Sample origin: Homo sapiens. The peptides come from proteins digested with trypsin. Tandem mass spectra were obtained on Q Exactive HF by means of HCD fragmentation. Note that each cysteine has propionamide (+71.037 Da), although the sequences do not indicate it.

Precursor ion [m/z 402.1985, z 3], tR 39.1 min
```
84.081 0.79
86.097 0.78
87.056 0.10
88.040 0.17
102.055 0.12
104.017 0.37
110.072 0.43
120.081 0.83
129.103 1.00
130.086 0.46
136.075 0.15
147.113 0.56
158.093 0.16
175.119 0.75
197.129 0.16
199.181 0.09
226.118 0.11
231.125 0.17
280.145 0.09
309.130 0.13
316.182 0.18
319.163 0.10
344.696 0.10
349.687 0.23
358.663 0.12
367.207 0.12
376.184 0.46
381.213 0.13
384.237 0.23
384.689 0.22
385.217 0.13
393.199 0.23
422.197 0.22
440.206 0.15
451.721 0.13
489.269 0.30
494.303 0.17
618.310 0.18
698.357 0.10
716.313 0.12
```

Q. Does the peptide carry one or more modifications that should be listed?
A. The answer is no.

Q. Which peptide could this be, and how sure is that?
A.
- CKHFELGGDK (confidence 99%)

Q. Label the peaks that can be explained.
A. 84.081 imm(K-17), 86.097 imm(L/I), 88.040 imm(D), 102.055 imm(E), 110.072 imm(H), 120.081 imm(F), 129.103 y1-18, 130.086 y1-17, 147.113 y1, 319.163 y3, 358.663 b5(2+), 376.184 y4, 422.197 b3-18, 440.206 b3, 451.721 y8(2+), 489.269 y5, 618.310 y6, 716.313 b5

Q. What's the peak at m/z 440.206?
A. m/z 440.206 is labelled b3, which refers to the first 3 residues (CKH), charge 1+.

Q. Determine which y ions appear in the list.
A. y1, y3, y4, y5, y6 and y8.